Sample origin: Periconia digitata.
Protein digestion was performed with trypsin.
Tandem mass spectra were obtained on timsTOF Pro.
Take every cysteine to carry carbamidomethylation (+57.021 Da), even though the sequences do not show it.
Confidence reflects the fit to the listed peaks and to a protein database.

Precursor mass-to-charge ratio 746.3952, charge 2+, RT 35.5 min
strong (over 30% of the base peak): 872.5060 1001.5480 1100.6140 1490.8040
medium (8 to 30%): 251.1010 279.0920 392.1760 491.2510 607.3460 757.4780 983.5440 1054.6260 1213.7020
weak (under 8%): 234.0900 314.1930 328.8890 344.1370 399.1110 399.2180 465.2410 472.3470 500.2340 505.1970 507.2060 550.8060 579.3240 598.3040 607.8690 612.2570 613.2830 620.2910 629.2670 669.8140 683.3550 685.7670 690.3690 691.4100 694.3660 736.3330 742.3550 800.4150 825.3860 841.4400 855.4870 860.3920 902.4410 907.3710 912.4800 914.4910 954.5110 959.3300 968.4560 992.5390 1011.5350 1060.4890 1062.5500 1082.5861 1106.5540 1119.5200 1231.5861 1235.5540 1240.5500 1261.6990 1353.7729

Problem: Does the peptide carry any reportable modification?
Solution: The answer is no.

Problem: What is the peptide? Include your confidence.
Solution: {"DYIVEDGDIVLIK": "99%"}

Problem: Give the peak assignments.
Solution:
y10: 1100.6140
y9: 1001.5480
y8: 872.5060
b3: 392.1760
y7: 757.4780
b4: 491.2510
b2: 279.0920
y11(2+): 607.3460
y11: 1213.7020
y9-18: 983.5440
a2: 251.1010
y10(2+): 550.8060
y8-17: 855.4870
b10: 1119.5200
y4: 472.3470
b5: 620.2910
b8: 907.3710